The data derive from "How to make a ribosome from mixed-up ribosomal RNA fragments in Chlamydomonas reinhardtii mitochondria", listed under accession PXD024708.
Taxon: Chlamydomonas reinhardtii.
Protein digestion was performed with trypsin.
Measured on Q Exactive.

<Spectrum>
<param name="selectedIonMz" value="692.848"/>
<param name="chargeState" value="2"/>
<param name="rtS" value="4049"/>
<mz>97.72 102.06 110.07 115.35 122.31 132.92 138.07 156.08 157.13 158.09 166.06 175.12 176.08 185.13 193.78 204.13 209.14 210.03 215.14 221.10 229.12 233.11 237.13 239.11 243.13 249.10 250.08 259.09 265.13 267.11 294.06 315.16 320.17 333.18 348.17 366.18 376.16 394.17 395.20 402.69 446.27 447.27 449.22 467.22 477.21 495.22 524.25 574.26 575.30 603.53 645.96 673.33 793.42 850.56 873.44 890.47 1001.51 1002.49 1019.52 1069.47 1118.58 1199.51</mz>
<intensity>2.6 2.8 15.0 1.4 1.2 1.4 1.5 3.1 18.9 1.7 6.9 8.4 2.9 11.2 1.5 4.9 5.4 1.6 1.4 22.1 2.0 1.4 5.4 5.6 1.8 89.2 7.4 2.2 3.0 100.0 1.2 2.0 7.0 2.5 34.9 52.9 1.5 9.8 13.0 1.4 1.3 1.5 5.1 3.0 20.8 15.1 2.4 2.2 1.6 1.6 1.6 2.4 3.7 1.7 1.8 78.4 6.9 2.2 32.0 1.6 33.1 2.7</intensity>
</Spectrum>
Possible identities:
1. EHVEPVGLEGYR (prob. 0.99)
Bonds covered: 7 of 11
Species: Chlamydomonas reinhardtii
Measured neutral mass: 1383.681 Da
Order not fixed by the main ion series: E1-H2, V6-L8, G10-Y11
Explained peaks:
267.11	b2
249.10	b2-H2O
890.47	y8
366.18	b3
348.17	b3-H2O
1118.58	y10
1019.52	y9
477.21	b4-H2O
495.22	b4
110.07	imm H
395.20	y3
175.12	y1
320.17	y2-H2O
1001.51	y9-H2O
239.11	a2
209.14	internal HV-CO
237.13	internal HV
793.42	y7
467.22	a4
102.06	a1
524.25	y4
673.33	b6-H2O
1002.49	y9-NH3
574.26	b5-H2O
229.12	internal VE
243.13	internal LE
873.44	y8-NH3
158.09	y1-NH3
215.14	internal LE-CO